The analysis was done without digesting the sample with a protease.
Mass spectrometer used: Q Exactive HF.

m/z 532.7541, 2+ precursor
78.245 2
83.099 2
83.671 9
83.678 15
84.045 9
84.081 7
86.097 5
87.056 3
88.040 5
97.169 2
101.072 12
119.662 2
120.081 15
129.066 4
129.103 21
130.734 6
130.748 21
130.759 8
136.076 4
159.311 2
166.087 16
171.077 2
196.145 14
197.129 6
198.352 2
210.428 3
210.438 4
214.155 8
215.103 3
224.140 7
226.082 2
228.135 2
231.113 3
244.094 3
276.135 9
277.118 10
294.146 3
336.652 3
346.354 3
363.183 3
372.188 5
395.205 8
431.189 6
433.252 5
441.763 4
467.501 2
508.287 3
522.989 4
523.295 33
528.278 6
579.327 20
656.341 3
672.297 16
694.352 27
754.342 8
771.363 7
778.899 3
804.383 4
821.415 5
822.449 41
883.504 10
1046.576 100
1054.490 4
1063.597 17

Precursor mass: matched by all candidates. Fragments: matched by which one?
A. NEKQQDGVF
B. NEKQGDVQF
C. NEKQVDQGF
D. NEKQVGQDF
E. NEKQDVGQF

Answer: B
Matched b and y fragment ions: 4 for A, 8 for B, 4 for C, 5 for D and 6 for E.

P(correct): 99%
Peak annotations:
166.087	y1 +F
294.146	y2 +Q
821.415	y7
244.094	b2 +NE
372.188	b3 +K
672.297	b6 +QGD
336.652	b6^2+
771.363	b7 +V
276.135	y2-18
277.118	y2-17
804.383	y7-17
226.082	b2-18
754.342	b7-17
87.056	a1
84.045	E-18 immonium
84.081	K-17 immonium
88.040	D immonium
101.072	Q immonium
120.081	F immonium
Likely co-fragmented peptide: QIKDAIGRY (2+), giving y3 395.205, y4 508.287, y5 579.327, y6 694.352, y7 822.449